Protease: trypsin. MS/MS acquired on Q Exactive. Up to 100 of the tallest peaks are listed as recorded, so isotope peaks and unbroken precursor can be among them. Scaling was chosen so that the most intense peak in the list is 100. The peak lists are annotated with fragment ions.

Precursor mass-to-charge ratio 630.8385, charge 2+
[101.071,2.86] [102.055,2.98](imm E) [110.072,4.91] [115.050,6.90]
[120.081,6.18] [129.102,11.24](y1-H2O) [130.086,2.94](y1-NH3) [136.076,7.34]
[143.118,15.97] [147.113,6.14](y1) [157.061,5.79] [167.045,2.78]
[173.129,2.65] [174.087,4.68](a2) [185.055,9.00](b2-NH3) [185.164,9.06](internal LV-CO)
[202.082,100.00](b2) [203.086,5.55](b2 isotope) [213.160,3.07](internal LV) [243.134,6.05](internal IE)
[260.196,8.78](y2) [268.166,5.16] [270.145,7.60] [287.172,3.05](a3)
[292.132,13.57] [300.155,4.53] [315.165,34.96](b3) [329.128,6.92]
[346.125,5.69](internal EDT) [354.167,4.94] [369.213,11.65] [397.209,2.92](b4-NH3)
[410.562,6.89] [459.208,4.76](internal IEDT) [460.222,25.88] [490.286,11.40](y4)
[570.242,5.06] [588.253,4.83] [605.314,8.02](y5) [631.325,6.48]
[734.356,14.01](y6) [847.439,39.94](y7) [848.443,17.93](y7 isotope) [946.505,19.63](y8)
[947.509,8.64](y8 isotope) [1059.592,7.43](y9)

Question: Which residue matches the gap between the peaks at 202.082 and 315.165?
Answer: It works out to 113.083, which fits leucine or isoleucine (L/I) (residue mass 113.084).

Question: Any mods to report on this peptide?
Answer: Modifications to report: none.

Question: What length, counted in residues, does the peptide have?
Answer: Length: 11 residues.

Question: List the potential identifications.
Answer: SNLVIEDTELK
Match probability: 99%

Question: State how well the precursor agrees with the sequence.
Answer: By calculation the m/z is 630.8377, which means an error of +1.2 ppm.

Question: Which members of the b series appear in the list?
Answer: b2 and b3.

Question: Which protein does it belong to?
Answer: Adenylyl cyclase-associated protein 1 (CAP1, Q01518), residues 338 to 348.

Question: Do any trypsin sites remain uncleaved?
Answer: There are none.